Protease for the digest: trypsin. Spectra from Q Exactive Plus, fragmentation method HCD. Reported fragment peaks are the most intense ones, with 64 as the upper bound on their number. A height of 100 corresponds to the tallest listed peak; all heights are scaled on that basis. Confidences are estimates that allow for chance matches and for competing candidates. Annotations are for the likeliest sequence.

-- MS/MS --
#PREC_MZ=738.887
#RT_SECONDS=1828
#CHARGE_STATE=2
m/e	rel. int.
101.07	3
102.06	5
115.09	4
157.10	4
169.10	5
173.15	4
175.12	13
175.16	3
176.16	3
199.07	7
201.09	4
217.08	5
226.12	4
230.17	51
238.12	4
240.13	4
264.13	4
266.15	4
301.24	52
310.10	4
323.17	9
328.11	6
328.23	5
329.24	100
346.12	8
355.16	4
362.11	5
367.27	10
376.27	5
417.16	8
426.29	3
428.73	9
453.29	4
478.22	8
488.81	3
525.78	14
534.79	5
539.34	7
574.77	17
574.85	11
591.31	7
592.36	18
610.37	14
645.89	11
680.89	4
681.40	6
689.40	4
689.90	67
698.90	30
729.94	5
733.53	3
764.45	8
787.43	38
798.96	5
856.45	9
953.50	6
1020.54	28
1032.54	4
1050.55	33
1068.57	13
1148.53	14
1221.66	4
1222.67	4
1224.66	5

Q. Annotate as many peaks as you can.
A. [(175.12, "y1 +R"), (478.22, "y4 +SSE"), (591.31, "y5 +I"), (787.43, "y7 +PV"), (1148.53, "y10 +PPS(ph)"), (574.77, "y10(2+)"), (329.24, "b1 +(tmt)-V"), (426.29, "b2 +P"), (856.45, "y8-98"), (428.73, "y8-98(2+)"), (953.50, "y9-98"), (1050.55, "y10-98"), (525.78, "y10-98(2+)"), (592.36, "b4-98"), (1068.57, "b8-18"), (301.24, "a1"), (689.90, "precursor-98(2+)"), (199.07, "int(SE-18)"), (217.08, "int(SE)"), (362.11, "int(PPS(ph))"), (102.06, "immonium E"), (230.17, "whole tag")]

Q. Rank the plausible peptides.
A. (tmt)-VPPS(ph)PVISSER
P(correct): 99%

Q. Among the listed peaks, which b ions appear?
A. b1 and b2.

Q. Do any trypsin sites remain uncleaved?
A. No.

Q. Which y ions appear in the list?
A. y1, y4, y5, y7 and y10.